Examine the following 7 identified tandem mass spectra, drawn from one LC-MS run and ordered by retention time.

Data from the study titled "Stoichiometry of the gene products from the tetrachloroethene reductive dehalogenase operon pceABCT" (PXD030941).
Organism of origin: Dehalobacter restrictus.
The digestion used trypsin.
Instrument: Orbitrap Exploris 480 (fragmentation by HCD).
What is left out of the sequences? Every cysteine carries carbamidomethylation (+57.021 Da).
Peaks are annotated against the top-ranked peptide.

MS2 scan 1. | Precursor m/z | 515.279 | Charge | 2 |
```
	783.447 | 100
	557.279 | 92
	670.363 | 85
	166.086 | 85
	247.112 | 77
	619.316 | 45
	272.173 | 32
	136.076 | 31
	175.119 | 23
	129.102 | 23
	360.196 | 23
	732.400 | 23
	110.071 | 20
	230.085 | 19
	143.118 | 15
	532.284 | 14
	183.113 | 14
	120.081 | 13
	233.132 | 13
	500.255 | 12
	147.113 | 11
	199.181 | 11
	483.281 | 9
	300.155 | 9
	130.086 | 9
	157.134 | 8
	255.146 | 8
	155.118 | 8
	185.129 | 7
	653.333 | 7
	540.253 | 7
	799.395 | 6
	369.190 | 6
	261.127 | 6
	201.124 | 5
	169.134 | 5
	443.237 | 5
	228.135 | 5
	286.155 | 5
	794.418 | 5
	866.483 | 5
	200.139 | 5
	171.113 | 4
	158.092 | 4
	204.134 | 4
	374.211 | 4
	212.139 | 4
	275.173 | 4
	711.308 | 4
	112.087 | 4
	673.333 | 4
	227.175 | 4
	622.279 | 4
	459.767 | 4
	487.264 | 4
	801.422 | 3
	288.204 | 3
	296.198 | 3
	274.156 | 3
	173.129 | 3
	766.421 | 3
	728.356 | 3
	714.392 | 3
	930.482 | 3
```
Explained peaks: imm R-NH3 = 112.087 | internal-LG-CO = 143.118 | y1-NH3 = 158.092 | internal-LG = 171.113 | y1 = 175.119 | b2-CH4SO = 183.113 | internal-IL-CO = 199.181 | internal-IL = 227.175 | internal-LGG = 228.135 | internal-M(ox)I-CO = 233.132 | b2 = 247.112 | internal-M(ox)I = 261.127 | b3-CH4SO = 296.198 | b3 = 360.196 | y3-NH3 = 369.190 | internal-M(ox)IL = 374.211 | y4 = 443.237 | parent-CH4SO(2+) = 483.281 | y5 = 500.255 | y6-NH3 = 540.253 | y6 = 557.279 | y7-NH3 = 653.333 | y7 = 670.363 | y8-NH3 = 766.421 | y8 = 783.447 | y9-CH4SO = 866.483 | y9 = 930.482
Suggested sequence: VM(ox)ILGGGPNR
Confidence: very strong
Chemical formula: C43H76N14O13S
Explained intensity: 55%
Cleavages seen: 7 of 9
Order not shown by the fragments: G7-N9

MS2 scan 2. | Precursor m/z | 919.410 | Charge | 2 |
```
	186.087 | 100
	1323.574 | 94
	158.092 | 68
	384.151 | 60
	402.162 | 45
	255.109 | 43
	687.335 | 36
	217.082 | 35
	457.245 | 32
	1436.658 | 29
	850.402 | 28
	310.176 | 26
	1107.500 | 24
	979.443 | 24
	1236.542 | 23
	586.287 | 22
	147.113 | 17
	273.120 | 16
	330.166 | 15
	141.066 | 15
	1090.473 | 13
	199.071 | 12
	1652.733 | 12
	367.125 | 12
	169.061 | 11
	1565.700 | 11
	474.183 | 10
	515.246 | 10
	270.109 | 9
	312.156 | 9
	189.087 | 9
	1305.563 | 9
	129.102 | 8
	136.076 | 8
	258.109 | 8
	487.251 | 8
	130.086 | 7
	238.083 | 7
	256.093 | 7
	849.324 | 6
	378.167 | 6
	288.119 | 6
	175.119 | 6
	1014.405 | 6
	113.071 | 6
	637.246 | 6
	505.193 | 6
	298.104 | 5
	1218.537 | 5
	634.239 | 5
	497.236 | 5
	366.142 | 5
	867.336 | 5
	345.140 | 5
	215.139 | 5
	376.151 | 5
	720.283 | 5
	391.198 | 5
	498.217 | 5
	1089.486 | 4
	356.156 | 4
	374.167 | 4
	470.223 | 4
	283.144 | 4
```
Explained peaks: y1-H2O = 129.102 | y1-NH3 = 130.086 | imm Y = 136.076 | y1 = 147.113 | a2 = 158.092 | b2-NH3 = 169.061 | b2 = 186.087 | internal-SE-CO = 189.087 | internal-SE-H2O = 199.071 | internal-SE = 217.082 | b3-H2O = 255.109 | b3-NH3 = 256.093 | internal-EQ = 258.109 | internal-ASE-H2O = 270.109 | b3 = 273.120 | internal-ASE = 288.119 | y2 = 310.176 | internal-SEI-H2O = 312.156 | internal-SEI = 330.166 | internal-SEQ = 345.140 | a4 = 374.167 | internal-TEF = 378.167 | b4-H2O = 384.151 | b4 = 402.162 | y3 = 457.245 | internal-SEQE = 474.183 | a5 = 487.251 | b5-H2O = 497.236 | b5-NH3 = 498.217 | b5 = 515.246 | y4 = 586.287 | y5 = 687.335 | y6 = 850.402 | y7 = 979.443 | y8-H2O = 1089.486 | y8-NH3 = 1090.473 | y8 = 1107.500 | y9-H2O = 1218.537 | y9 = 1236.542 | y10-H2O = 1305.563 | y10 = 1323.574 | y11 = 1436.658 | y12 = 1565.700 | y13 = 1652.733
Suggested sequence: NASEISEQEYTEFYK
Confidence: very strong
Chemical formula: C81H116N18O31
Explained intensity: 89%
Cleavages seen: 13 of 14
Order not shown by the fragments: N1-A2

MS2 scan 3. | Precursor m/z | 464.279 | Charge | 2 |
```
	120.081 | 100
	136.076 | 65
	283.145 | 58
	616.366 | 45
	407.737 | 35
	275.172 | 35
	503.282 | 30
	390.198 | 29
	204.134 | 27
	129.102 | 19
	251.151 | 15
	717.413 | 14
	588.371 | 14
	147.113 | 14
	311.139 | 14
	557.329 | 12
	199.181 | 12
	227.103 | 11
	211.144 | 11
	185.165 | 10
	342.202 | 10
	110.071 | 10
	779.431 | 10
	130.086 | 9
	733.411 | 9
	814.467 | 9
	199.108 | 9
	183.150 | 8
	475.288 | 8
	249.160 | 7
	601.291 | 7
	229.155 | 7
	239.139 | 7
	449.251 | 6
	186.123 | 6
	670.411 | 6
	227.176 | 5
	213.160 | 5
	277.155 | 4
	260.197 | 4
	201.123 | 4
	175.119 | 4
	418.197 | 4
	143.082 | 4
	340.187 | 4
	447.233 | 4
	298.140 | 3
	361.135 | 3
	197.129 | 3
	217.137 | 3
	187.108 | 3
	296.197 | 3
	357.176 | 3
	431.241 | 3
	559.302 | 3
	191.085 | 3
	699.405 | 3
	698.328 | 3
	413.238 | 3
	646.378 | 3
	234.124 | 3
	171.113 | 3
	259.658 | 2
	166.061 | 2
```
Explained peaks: y1-H2O = 129.102 | y1-NH3 = 130.086 | y1 = 147.113 | a2 = 183.150 | y2-H2O = 186.123 | y2-NH3 = 187.108 | y2 = 204.134 | b2 = 211.144 | y3 = 275.172 | b3 = 340.187 | y8(2+) = 407.737 | y5 = 475.288 | y6 = 588.371 | y7-H2O = 699.405 | y7 = 717.413 | y8 = 814.467
Suggested sequence: LPELSLAGK
Confidence: very strong
Chemical formula: C42H74N10O13
Explained intensity: 27%
Cleavages seen: 7 of 8
Order not shown by the fragments: S5-L6
Probably mixed in: FYIIDAGK, charge 2, m/z 463.75; its peaks: b2 = 311.139 | y4 = 390.198 | y5 = 503.282 | y6 = 616.366 | y7 = 779.431

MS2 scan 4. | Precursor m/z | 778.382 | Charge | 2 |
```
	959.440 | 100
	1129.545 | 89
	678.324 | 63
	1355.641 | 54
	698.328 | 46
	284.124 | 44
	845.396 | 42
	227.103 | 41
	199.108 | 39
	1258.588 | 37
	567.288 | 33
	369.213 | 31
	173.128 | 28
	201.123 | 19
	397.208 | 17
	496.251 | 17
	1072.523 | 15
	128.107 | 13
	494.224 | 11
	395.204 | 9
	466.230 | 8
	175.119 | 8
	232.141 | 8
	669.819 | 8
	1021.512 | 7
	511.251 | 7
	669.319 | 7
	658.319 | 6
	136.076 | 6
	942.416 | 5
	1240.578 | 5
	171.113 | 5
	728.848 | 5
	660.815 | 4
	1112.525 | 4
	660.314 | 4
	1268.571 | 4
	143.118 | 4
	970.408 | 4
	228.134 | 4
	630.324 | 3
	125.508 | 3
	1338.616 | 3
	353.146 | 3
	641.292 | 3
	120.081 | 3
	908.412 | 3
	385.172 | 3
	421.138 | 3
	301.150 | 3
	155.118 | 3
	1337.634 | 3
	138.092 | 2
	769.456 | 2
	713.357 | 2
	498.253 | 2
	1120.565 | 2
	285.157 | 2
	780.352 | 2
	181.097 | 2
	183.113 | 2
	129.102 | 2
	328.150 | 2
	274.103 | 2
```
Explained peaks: imm F = 120.081 | imm Y = 136.076 | internal-TP-CO = 171.113 | a2 = 173.128 | y1 = 175.119 | internal-TP-H2O = 181.097 | b2-H2O = 183.113 | internal-TP = 199.108 | b2 = 201.123 | internal-IN = 228.134 | y2 = 232.141 | internal-PDA = 284.124 | internal-TPDA = 385.172 | y3 = 395.204 | internal-PDAI = 397.208 | b5-H2O = 466.230 | y4 = 496.251 | internal-PDAIN = 511.251 | y5 = 567.288 | internal-PDAINF = 658.319 | y12-H2O(2+) = 669.319 | y12-H2O(2+) 13C = 669.819 | y12(2+) = 678.324 | y6 = 698.328 | y13(2+) = 728.848 | y7 = 845.396 | y8-NH3 = 942.416 | y8 = 959.440 | y9 = 1072.523 | y11-H2O = 1240.578 | y11 = 1258.588 | y12-H2O = 1337.634 | y12-NH3 = 1338.616 | y12 = 1355.641
Suggested sequence: VTPDAINFMATYGR
Confidence: very strong
Chemical formula: C69H106N18O21S
Explained intensity: 72%
Cleavages seen: 12 of 13
Order not shown by the fragments: D4-A5

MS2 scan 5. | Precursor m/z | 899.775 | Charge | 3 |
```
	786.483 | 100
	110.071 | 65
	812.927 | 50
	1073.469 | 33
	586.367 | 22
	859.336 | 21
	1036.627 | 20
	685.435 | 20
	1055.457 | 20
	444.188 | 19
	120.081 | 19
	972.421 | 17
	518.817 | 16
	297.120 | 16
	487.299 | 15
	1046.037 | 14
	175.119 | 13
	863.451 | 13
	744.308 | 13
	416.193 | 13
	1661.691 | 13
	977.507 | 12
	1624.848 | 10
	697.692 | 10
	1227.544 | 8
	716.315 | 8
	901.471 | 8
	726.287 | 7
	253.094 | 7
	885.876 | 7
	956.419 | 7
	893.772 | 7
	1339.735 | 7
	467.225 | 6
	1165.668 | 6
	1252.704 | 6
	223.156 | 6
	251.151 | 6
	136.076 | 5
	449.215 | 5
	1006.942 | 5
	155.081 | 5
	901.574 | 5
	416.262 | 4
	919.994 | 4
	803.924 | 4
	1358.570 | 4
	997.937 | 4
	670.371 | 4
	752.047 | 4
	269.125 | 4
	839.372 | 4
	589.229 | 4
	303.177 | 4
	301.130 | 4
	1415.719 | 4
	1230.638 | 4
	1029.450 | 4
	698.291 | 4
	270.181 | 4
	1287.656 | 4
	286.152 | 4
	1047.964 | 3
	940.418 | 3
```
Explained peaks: imm H = 110.071 | imm F = 120.081 | imm Y = 136.076 | internal-PG = 155.081 | y1 = 175.119 | internal-HI-CO = 223.156 | internal-HI = 251.151 | internal-HD = 253.094 | a3 = 269.125 | internal-VVA = 270.181 | y2-NH3 = 286.152 | b3 = 297.120 | internal-YH = 301.130 | y2 = 303.177 | a4 = 416.193 | y3 = 416.262 | b4 = 444.188 | internal-HDLT = 467.225 | y4 = 487.299 | y9(2+) = 518.817 | y5 = 586.367 | internal-PGMSSE = 589.229 | y12(2+) = 670.371 | y6 = 685.435 | a6 = 716.315 | b6 = 744.308 | y7 = 786.483 | y15-H2O(2+) = 803.924 | y15(2+) = 812.927 | b7 = 859.336 | y16(2+) = 863.451 | parent-H2O(3+) = 893.772 | y17(2+) = 919.994 | b17(2+) = 956.419 | b8 = 972.421 | y18(2+) = 977.507 | b18-H2O(2+) = 997.937 | b18(2+) = 1006.942 | y9 = 1036.627 | y19(2+) = 1046.037 | b19-NH3(2+) = 1047.964 | b9-H2O = 1055.457 | b9 = 1073.469 | y10 = 1165.668 | b11 = 1227.544 | y11 = 1252.704 | y12 = 1339.735 | y15 = 1624.848 | b15 = 1661.691
Suggested sequence: (pyro)-QNAFYHDLTPGMSSEHITVVAIQR
Confidence: very strong
Chemical formula: C119H181N33O37S
Explained intensity: 90%
Cleavages seen: 19 of 23
Order not shown by the fragments: Q1-A3, P10-G11, H16-I17

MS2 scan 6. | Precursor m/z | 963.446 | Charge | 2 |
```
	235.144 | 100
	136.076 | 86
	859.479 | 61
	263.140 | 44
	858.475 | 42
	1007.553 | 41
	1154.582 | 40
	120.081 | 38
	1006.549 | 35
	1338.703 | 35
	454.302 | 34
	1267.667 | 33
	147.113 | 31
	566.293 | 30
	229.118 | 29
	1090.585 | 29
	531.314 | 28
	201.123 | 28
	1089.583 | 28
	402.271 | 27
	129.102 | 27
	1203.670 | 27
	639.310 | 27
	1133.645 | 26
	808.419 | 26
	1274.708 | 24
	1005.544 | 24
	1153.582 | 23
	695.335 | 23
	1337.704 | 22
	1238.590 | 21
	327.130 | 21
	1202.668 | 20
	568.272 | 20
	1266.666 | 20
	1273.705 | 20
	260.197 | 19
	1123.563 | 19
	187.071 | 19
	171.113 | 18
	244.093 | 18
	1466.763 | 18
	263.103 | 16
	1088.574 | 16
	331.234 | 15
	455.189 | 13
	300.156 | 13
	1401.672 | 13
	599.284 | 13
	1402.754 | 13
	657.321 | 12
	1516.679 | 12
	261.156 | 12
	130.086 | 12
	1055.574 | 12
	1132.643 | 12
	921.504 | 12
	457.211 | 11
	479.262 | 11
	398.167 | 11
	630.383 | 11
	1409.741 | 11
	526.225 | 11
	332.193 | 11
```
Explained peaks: imm F = 120.081 | y1-H2O = 129.102 | y1-NH3 = 130.086 | imm Y = 136.076 | y1 = 147.113 | a2 = 235.144 | y2 = 261.156 | b2 = 263.140 | y3 = 332.193 | y4 = 479.262 | y5 = 566.293 | y6 = 695.335 | y7 = 808.419 | y8 = 921.504 | y10 = 1123.563 | y11 = 1238.590 | y13 = 1516.679
Suggested sequence: YVFDYDSDILESFANK
Confidence: very strong
Chemical formula: C89H124N18O30
Explained intensity: 33%
Cleavages seen: 12 of 15
Order not shown by the fragments: Y1-V2, D4-Y5, S7-D8

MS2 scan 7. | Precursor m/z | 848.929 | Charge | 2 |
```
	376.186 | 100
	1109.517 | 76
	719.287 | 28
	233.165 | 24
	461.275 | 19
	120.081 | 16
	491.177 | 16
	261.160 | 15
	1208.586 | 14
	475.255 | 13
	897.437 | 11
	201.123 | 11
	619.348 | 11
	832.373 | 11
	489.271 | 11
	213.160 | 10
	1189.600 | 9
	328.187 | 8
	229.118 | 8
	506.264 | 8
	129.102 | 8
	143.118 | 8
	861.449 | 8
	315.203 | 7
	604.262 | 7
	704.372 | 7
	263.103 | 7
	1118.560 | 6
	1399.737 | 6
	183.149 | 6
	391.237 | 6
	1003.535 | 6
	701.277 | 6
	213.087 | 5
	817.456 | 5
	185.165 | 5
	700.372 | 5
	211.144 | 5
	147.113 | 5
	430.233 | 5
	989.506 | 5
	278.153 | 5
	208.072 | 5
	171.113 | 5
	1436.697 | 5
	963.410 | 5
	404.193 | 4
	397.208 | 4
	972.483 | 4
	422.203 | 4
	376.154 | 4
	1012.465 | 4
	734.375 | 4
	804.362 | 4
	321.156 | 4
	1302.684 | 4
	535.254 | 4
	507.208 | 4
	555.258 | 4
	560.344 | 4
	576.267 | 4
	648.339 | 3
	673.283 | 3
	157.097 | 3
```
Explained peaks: imm F = 120.081 | y1-H2O = 129.102 | y1 = 147.113 | internal-IV-CO = 185.165 | internal-DI-CO = 201.123 | internal-PD = 213.087 | internal-IV = 213.160 | internal-DI = 229.118 | a2 = 233.165 | b2 = 261.160 | internal-FD = 263.103 | y2 = 278.153 | internal-DIV = 328.187 | b3 = 376.186 | y3 = 391.237 | a4 = 461.275 | internal-FDIV = 475.255 | b4 = 489.271 | internal-PDYD = 491.177 | y4 = 506.264 | internal-DYDL = 507.208 | y9(2+) = 555.258 | internal-PDYDL = 604.262 | y5 = 619.348 | internal-PDYDLD = 719.287 | y6 = 734.375 | y7 = 897.437 | y8 = 1012.465 | y9 = 1109.517 | y10 = 1208.586 | y12 = 1436.697
Suggested sequence: LFDIVPDYDLDLMK
Confidence: very strong
Chemical formula: C79H121N15O24S
Explained intensity: 73%
Cleavages seen: 12 of 13
Order not shown by the fragments: L1-F2